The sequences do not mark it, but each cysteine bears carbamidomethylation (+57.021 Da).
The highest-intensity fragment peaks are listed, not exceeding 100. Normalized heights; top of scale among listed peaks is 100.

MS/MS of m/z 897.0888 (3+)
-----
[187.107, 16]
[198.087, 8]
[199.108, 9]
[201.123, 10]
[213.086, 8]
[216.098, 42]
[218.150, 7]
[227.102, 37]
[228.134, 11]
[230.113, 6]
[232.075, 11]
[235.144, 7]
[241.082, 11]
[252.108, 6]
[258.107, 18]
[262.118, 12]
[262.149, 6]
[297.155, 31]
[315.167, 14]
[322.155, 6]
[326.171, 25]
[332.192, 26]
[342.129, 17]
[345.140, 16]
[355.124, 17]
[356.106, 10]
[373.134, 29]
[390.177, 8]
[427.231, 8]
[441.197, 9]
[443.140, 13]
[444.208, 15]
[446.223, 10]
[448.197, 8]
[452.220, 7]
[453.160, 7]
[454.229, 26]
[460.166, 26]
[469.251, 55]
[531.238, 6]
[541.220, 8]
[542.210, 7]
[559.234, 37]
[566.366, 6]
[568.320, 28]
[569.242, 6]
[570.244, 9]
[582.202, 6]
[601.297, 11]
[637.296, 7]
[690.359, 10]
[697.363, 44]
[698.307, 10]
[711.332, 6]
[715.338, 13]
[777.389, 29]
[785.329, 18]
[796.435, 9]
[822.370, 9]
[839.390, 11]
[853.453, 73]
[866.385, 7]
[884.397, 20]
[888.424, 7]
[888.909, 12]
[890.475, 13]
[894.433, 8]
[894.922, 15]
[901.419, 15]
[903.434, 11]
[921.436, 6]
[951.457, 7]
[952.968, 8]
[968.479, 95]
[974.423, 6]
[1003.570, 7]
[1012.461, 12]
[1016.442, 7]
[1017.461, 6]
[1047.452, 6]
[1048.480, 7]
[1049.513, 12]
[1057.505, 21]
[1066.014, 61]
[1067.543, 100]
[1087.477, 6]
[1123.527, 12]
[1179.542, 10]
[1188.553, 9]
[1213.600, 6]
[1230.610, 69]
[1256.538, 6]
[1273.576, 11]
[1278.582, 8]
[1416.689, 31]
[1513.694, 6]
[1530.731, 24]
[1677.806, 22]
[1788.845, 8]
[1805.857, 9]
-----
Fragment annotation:
* 1067.543 = y10
* 968.479 = y9
* 853.453 = y8
* 1230.610 = y11
* 1066.014 = y18(2+)
* 469.251 = y4
* 697.363 = y6
* 216.098 = internal SQ
* 559.234 = b5
* 227.102 = internal PE
* 1416.689 = y12
* 297.155 = b3-H2O
* 373.134 = internal QED
* 568.320 = y5
* 454.229 = internal PEVQ
* 332.192 = y3
* 460.166 = internal SQED
* 326.171 = internal PEV
* 1530.731 = y13
* 1677.806 = y14
* 1057.505 = y18-NH3(2+)
* 884.397 = b8
* 258.107 = internal QE
* 785.329 = b7
* 355.124 = internal QED-H2O
* 342.129 = internal EDP
* 187.107 = b2
* 345.140 = internal SQE
* 894.922 = y15-NH3(2+)
* 444.208 = b4
* 315.167 = b3
* 715.338 = internal PEVQFN
* 1012.461 = b9
* 1123.527 = y19(2+)
* 262.118 = internal FN
* 903.434 = y15(2+)
* 601.297 = internal PEVQF
* 1273.576 = b11
* 228.134 = internal VQ
* 1179.542 = b20(2+)
* 201.123 = y2-NH3
* 441.197 = internal DPEV
* 796.435 = y7
* 199.108 = internal PE-CO
* 1805.857 = y15
* 448.197 = internal FNW
* 952.968 = y16(2+)
* 541.220 = b5-H2O
* 1788.845 = y15-NH3
* 390.177 = internal QFN
* 427.231 = y8(2+)
* 213.086 = internal DP
* 198.087 = internal SQ-H2O
* 894.433 = y15-H2O(2+)
* 218.150 = y2
* 452.220 = y4-NH3
* 866.385 = b8-H2O
* 951.457 = y9-NH3
* 542.210 = b5-NH3
* 531.238 = a5
* 1256.538 = b11-NH3
* 252.108 = internal HN
* 1513.694 = y13-NH3
* 230.113 = internal QE-CO
Candidate peptides:
1. VSQEDPEVQFNWYVDGVEVHNAK: 99%
PTMs: none | Elemental formula: C120H173N31O40 | Precursor mass error: -0.4 ppm | Explained intensity: 81% | Protein match: Immunoglobulin heavy constant gamma 4 (IGHG4, P01861) | Species: Homo sapiens

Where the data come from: The specimen is from Homo sapiens. Conditions of this sample: material: serum antibodies; clinical group: pemphigus; extract: desmoglein affinity-purified (bound) fraction; method: LC-MS/MS, Q Exactive Plus. Peptide fragmentation: HCD.